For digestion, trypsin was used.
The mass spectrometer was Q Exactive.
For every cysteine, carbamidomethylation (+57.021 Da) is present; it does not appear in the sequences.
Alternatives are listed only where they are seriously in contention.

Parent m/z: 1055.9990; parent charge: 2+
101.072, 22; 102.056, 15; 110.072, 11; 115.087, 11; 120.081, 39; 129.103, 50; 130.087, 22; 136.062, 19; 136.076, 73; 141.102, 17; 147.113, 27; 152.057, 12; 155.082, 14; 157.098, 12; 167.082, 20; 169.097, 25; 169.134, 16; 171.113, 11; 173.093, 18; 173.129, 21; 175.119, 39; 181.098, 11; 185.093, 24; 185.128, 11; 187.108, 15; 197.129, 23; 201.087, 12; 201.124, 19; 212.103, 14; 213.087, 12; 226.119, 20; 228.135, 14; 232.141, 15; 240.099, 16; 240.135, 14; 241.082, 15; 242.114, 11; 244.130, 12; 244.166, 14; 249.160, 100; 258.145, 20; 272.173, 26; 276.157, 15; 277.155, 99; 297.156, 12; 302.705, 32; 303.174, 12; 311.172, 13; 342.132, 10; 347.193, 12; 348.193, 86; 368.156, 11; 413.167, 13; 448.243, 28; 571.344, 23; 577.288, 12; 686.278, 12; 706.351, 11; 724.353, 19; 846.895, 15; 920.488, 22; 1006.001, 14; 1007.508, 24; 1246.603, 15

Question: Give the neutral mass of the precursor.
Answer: Take the m/z, subtract 1.00728, multiply what remains by 2, and you get 2109.983 Da.

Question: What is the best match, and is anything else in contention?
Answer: YIAAPSGSQNDSPVFETAEK
Probability: 99%
Other candidates: none in contention

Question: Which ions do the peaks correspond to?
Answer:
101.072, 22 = Q immonium; 102.056, 15 = E immonium; 110.072, 11 = none; 115.087, 11 = none; 120.081, 39 = F immonium; 129.103, 50 = y1-18; 130.087, 22 = y1-17; 136.062, 19 = none; 136.076, 73 = Y immonium; 141.102, 17 = int(AP-28); 147.113, 27 = y1; 152.057, 12 = none; 155.082, 14 = int(TA-18); 157.098, 12 = int(PS-28); 167.082, 20 = int(PS-18); 169.097, 25 = int(AP); 169.134, 16 = int(PV-28); 171.113, 11 = none; 173.093, 18 = int(TA); 173.129, 21 = none; 175.119, 39 = none; 181.098, 11 = none; 185.093, 24 = int(PS); 185.128, 11 = int(IA); 187.108, 15 = none; 197.129, 23 = int(PV); 201.087, 12 = int(AE); 201.124, 19 = none; 212.103, 14 = none; 213.087, 12 = none; 226.119, 20 = none; 228.135, 14 = none; 232.141, 15 = none; 240.099, 16 = none; 240.135, 14 = int(AAP); 241.082, 15 = none; 242.114, 11 = int(PSG); 244.130, 12 = none; 244.166, 14 = none; 249.160, 100 = a2; 258.145, 20 = y2-18; 272.173, 26 = none; 276.157, 15 = y2; 277.155, 99 = b2; 297.156, 12 = none; 302.705, 32 = none; 303.174, 12 = none; 311.172, 13 = none; 342.132, 10 = none; 347.193, 12 = y3; 348.193, 86 = b3; 368.156, 11 = none; 413.167, 13 = none; 448.243, 28 = y4; 571.344, 23 = none; 577.288, 12 = y5; 686.278, 12 = none; 706.351, 11 = y6-18; 724.353, 19 = y6; 846.895, 15 = y16^2; 920.488, 22 = y8; 1006.001, 14 = none; 1007.508, 24 = y9; 1246.603, 15 = none

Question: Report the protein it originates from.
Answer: Bifunctional purine biosynthesis protein (ad-5, Q7SDI1), residues 560 to 579.

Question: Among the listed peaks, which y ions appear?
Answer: y1, y2, y3, y4, y5, y6, y8, y9 and y16.

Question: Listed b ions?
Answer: b2 and b3.

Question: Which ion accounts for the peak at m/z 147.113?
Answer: m/z 147.113 is due to y1, that is, the last residue (K), charge 1+.